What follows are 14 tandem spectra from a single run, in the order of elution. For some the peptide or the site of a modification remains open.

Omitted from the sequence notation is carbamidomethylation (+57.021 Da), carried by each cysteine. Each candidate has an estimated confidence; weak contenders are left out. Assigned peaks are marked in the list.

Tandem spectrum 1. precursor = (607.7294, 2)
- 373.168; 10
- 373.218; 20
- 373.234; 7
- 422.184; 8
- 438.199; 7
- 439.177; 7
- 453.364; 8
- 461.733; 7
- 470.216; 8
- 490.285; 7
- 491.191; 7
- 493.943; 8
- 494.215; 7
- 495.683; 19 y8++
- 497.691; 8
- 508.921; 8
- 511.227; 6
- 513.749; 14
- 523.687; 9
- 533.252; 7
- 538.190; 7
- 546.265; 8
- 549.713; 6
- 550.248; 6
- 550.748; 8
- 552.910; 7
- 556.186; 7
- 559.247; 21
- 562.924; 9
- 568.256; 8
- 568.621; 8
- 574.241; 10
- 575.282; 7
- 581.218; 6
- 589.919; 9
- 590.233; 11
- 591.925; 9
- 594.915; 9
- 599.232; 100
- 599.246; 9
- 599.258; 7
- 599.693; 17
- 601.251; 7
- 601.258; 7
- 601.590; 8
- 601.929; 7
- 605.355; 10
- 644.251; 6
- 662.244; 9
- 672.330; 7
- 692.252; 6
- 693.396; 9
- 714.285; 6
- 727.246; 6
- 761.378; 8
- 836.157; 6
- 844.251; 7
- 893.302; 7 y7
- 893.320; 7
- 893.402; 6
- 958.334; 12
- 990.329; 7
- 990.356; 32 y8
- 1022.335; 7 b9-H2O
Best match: SHPSDESGY[Phospho]R
Probability: 55%
Measured neutral mass: 1213.444 Da

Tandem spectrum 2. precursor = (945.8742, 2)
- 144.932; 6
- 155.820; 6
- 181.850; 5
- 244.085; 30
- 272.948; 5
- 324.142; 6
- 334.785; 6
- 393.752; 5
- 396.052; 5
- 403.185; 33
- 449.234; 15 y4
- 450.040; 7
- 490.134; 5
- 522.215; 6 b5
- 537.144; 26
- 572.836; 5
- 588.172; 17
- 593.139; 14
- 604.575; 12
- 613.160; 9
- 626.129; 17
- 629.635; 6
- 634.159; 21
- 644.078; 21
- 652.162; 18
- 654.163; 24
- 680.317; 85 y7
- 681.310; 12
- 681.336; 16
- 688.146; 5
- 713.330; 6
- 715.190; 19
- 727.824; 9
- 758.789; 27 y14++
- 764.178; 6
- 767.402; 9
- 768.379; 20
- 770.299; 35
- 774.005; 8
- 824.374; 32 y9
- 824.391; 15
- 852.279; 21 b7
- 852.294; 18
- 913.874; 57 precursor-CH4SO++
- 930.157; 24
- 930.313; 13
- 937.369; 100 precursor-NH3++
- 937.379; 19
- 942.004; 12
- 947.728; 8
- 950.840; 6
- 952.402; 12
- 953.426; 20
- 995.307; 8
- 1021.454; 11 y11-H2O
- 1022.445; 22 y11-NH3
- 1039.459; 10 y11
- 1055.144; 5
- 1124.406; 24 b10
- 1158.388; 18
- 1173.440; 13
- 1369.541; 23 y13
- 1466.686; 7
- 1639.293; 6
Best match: LSSSM[Oxidation]Y[Phospho]SSQGSSGSSQSK
Probability: 85%
Share of listed intensity explained: 40%
Measured neutral mass: 1889.734 Da

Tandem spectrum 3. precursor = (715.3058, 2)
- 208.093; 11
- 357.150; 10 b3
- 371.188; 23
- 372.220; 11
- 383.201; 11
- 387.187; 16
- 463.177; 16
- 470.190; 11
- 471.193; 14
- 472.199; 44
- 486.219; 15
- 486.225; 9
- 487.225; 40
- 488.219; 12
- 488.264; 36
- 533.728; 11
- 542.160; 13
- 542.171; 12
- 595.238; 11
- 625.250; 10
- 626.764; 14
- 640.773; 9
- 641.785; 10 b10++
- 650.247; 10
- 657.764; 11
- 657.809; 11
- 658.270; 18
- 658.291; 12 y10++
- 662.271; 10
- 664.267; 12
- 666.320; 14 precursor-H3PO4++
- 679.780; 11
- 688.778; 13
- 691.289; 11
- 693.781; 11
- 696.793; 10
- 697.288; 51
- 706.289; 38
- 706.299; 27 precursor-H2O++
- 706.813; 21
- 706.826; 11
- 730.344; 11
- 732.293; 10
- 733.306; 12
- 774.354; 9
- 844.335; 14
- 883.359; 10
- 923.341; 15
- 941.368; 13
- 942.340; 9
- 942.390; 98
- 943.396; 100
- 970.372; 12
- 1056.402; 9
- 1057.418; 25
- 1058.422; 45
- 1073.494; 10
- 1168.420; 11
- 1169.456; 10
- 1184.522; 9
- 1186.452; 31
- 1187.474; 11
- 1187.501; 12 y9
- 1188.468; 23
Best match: NQNIQKPEYS[Phospho]E
Probability: 80%
Close rivals: NQNIQKPEY[Phospho]SE 10%
Localization is not certain.
Measured neutral mass: 1428.597 Da

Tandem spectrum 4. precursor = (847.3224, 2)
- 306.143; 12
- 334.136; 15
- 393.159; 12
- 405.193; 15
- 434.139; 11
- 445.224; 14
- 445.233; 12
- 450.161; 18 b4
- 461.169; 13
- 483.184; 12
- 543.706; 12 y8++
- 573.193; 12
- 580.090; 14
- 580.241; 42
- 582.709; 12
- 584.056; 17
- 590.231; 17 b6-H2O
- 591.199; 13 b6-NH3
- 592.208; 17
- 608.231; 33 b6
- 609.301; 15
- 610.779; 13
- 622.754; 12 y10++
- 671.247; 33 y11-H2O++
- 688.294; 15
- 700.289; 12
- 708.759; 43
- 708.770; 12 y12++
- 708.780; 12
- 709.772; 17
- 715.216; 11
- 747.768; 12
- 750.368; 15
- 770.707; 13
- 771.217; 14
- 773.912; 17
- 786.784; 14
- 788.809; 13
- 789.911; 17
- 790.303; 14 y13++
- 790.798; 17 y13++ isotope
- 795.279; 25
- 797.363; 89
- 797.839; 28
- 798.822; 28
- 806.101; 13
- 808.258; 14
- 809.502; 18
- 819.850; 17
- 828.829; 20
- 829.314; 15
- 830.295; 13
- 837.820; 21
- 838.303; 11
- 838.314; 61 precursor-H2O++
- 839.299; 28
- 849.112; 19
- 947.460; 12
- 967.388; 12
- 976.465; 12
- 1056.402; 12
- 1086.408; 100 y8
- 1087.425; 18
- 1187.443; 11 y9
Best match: NYGDGTPY[Phospho]DHMTSR
Probability: 85%
Share of listed intensity explained: 28%
Measured neutral mass: 1692.630 Da

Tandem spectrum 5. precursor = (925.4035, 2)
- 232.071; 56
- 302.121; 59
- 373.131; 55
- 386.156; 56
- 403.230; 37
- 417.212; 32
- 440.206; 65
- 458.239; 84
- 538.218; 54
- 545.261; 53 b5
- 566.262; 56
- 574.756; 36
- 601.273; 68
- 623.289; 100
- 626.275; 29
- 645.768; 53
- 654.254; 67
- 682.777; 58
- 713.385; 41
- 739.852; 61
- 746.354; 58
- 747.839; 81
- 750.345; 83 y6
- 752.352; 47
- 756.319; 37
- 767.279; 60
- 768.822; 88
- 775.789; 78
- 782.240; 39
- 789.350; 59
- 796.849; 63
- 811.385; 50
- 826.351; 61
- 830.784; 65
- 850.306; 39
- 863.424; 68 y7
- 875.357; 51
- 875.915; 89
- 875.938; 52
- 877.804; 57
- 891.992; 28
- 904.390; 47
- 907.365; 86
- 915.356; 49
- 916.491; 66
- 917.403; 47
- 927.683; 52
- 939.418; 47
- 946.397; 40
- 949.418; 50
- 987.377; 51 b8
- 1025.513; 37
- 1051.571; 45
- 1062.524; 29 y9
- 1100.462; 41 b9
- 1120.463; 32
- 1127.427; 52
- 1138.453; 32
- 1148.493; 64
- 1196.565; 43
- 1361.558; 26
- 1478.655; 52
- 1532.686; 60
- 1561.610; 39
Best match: GKETEY[Phospho]QALQETNMK
Probability: 90%
Share of listed intensity explained: 9%
Measured neutral mass: 1848.792 Da

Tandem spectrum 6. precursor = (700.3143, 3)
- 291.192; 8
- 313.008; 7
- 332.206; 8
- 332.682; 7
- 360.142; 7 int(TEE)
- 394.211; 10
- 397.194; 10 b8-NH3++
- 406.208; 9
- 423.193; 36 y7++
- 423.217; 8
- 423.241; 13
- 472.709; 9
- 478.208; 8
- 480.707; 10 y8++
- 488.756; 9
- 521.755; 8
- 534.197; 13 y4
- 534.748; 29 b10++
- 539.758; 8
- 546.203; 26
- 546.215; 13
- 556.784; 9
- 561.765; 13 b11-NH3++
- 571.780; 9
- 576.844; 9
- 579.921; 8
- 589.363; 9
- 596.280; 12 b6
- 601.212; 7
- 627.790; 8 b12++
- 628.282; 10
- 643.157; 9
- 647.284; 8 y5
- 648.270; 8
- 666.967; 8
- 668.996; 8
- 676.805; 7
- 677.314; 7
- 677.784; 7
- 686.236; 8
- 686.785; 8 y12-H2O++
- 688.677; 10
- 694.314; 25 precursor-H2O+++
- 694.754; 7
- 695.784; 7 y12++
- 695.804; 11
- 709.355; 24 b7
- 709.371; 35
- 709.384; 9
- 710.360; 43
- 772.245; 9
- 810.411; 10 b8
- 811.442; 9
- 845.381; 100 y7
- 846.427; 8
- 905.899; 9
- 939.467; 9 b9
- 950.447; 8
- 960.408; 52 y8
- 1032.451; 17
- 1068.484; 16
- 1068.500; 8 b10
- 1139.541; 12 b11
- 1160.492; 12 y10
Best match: THSVNGITEEADPTIY[Phospho]SGK
Probability: 99%
Share of listed intensity explained: 47%
Measured neutral mass: 2097.921 Da

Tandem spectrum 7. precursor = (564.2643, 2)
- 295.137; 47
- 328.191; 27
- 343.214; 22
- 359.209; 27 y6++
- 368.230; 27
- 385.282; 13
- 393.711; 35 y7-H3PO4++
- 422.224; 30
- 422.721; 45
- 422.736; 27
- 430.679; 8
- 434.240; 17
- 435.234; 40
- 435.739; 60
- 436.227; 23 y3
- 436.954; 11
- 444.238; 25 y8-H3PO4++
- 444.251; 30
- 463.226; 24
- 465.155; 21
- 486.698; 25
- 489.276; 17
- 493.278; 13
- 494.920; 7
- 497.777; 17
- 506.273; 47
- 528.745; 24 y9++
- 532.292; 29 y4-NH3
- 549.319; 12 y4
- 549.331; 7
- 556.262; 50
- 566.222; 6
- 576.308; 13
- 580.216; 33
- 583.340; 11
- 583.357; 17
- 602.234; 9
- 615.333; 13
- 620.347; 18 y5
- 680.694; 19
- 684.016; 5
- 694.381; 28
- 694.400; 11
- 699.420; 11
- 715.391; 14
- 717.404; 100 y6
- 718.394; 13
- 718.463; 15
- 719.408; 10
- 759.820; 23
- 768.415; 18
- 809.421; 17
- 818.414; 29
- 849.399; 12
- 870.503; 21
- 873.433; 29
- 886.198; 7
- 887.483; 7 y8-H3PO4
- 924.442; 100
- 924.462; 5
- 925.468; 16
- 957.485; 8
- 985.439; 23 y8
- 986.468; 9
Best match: AATS[Phospho]PALFNR
Probability: 90%
Close rivals: AAT[Phospho]SPALFNR 5%
Localization is not certain.
Share of listed intensity explained: 22%
Measured neutral mass: 1126.514 Da

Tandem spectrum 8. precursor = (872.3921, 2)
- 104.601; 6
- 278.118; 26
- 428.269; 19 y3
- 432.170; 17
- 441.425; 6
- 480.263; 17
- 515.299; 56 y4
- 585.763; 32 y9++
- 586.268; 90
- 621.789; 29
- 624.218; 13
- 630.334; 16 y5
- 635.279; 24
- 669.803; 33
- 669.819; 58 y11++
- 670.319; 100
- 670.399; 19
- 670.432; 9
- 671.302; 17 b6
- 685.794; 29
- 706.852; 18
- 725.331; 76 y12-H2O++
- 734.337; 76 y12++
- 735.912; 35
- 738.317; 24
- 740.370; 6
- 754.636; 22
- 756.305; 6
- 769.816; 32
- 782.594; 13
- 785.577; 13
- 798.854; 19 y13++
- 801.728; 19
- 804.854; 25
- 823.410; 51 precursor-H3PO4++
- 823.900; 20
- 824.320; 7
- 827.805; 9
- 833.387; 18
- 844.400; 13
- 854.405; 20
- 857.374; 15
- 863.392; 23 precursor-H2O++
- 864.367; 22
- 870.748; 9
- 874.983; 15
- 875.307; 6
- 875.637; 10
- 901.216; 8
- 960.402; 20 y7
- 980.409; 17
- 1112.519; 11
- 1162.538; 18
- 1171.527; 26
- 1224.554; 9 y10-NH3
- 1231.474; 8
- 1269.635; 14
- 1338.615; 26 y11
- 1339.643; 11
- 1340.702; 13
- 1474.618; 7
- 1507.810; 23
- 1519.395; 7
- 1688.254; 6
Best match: FEEPAPLSY[Phospho]DSRPR
Probability: 98%
Share of listed intensity explained: 34%
Measured neutral mass: 1742.770 Da

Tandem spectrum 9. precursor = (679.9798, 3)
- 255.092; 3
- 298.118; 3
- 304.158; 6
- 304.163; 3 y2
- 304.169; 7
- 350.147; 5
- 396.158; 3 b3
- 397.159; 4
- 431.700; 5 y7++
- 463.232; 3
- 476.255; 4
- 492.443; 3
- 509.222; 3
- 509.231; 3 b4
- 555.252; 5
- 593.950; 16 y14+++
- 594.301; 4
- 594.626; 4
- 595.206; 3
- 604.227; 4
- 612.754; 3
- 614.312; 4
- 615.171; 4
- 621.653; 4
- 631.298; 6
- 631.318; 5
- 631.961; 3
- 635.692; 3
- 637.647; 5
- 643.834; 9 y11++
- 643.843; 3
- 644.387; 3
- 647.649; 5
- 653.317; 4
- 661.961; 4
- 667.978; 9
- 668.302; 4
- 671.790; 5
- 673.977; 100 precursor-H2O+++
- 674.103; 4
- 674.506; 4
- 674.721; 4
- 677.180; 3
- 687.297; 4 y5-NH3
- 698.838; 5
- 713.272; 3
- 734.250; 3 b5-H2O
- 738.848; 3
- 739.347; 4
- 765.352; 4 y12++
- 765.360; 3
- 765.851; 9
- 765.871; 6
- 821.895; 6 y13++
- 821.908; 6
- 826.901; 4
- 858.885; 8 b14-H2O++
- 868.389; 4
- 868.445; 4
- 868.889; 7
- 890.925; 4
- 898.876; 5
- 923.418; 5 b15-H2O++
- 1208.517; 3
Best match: EEHIY[Phospho]PTIIGTERDER
Probability: 90%
Share of listed intensity explained: 44%
Measured neutral mass: 2036.918 Da

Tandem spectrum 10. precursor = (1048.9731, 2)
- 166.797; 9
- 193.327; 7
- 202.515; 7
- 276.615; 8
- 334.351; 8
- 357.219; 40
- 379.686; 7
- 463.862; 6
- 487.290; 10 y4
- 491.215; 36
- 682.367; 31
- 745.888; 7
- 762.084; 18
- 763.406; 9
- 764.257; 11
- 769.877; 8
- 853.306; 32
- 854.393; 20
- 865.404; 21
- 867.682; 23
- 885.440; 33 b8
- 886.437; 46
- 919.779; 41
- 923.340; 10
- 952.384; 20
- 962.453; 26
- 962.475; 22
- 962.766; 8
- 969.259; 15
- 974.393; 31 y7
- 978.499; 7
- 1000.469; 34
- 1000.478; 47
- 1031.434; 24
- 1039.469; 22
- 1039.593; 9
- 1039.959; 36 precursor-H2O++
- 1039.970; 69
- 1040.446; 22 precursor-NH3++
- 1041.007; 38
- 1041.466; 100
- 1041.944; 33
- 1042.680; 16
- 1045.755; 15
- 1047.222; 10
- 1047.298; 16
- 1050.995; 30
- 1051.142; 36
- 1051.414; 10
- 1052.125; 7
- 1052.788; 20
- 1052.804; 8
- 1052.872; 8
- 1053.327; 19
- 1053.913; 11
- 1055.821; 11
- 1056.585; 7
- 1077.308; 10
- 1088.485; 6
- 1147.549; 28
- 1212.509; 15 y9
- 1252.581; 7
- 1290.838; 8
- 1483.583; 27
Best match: EQSLDALQTHY[Phospho]DELQAR
Probability: 60%
Measured neutral mass: 2095.932 Da

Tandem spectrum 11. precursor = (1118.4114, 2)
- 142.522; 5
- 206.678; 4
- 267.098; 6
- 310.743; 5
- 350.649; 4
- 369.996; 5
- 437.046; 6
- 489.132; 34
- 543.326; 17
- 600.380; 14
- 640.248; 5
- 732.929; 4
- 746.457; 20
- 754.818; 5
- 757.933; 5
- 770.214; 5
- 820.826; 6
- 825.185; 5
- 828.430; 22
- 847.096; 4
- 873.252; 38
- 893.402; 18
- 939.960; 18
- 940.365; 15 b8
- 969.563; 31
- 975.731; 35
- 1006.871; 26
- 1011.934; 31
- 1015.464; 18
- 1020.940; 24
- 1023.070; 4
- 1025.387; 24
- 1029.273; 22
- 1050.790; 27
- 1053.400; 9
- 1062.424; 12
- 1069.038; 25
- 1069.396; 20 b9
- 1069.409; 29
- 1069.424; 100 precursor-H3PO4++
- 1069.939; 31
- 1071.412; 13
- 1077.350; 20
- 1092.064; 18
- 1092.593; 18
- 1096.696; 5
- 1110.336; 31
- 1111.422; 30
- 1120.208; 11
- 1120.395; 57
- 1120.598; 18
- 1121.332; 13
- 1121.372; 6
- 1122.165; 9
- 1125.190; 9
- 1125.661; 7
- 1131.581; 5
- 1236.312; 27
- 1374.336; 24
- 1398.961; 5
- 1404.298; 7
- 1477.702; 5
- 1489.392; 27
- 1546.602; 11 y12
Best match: NAY[Phospho]SSSHLEPESS[Phospho]SQHCR
Probability: 20%
Close rivals: NAY[Phospho]SSSHLEPESSS[Phospho]QHCR 20%; NAY[Phospho]SSSHLEPES[Phospho]SSQHCR 15%
Localization is not certain.
Measured neutral mass: 2234.808 Da

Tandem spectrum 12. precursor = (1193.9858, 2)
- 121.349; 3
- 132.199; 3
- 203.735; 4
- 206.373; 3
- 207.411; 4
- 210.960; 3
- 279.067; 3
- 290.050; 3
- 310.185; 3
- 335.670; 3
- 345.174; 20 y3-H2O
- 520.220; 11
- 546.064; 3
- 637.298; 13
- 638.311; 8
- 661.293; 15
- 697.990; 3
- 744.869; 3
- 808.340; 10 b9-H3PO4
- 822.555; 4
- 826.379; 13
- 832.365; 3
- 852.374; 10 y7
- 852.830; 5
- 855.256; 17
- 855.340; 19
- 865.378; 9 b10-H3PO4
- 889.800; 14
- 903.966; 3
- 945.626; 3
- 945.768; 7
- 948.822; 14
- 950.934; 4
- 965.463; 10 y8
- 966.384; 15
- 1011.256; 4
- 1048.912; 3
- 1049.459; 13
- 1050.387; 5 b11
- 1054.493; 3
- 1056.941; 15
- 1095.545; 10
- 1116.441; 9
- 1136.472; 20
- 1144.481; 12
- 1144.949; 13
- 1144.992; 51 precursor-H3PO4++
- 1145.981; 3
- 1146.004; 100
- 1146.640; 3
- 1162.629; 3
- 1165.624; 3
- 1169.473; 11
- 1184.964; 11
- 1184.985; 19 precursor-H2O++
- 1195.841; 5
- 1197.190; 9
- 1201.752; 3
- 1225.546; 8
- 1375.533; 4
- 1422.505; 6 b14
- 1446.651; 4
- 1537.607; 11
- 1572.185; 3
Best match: S[Phospho]STSGATSFGSNEEISECLSEK
Probability: 20%
Close rivals: SSTSGATS[Phospho]FGSNEEISECLSEK 15%; SSTSGATSFGS[Phospho]NEEISECLSEK 5%; SSTSGAT[Phospho]SFGSNEEISECLSEK 5%
Localization is not certain.
Measured neutral mass: 2385.957 Da

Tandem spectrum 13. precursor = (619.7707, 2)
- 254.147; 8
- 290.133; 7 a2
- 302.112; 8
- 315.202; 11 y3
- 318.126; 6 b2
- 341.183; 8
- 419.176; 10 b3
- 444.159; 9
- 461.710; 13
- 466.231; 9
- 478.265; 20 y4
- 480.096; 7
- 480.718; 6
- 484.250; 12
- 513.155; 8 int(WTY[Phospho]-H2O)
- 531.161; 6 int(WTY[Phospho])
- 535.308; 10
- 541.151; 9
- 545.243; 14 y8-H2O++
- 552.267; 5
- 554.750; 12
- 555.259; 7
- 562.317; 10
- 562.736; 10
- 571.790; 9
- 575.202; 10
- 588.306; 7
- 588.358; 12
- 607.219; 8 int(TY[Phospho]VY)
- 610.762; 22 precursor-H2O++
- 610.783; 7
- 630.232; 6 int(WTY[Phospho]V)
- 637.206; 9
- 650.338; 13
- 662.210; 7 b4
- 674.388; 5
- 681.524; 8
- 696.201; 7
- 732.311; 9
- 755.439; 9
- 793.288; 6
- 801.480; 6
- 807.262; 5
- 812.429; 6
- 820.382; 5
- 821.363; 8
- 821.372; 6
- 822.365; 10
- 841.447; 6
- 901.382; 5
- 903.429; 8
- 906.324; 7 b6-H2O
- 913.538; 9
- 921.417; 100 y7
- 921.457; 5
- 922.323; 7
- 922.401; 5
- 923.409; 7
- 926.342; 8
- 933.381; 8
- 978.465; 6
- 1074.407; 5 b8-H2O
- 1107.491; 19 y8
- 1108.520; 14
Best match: MWTY[Phospho]VYPAK
Probability: 98%
Share of listed intensity explained: 40%
Measured neutral mass: 1237.527 Da

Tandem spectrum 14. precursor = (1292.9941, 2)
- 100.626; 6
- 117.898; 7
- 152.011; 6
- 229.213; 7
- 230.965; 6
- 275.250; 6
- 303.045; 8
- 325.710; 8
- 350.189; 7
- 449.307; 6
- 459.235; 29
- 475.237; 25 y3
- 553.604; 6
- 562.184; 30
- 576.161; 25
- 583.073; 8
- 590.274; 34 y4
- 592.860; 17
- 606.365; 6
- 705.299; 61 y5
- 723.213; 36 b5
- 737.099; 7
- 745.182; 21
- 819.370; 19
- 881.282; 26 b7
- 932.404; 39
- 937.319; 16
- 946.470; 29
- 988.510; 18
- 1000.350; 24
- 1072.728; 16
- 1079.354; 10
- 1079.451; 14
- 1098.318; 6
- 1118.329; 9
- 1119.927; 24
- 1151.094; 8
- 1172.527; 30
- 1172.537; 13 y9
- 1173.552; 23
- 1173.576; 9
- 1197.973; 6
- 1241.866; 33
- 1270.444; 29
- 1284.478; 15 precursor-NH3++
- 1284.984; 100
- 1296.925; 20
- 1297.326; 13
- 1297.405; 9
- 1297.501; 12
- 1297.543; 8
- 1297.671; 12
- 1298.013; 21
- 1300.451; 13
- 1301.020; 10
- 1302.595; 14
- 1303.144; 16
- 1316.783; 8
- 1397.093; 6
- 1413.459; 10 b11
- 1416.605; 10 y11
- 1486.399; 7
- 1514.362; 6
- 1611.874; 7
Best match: NSFY[Phospho]MGTCQDEPEQLDDWNR
Probability: 85%
Share of listed intensity explained: 21%
Measured neutral mass: 2583.974 Da

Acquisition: Origin (species): Homo sapiens. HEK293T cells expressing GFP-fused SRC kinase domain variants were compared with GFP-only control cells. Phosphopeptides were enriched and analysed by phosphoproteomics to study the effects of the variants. Digested with trypsin.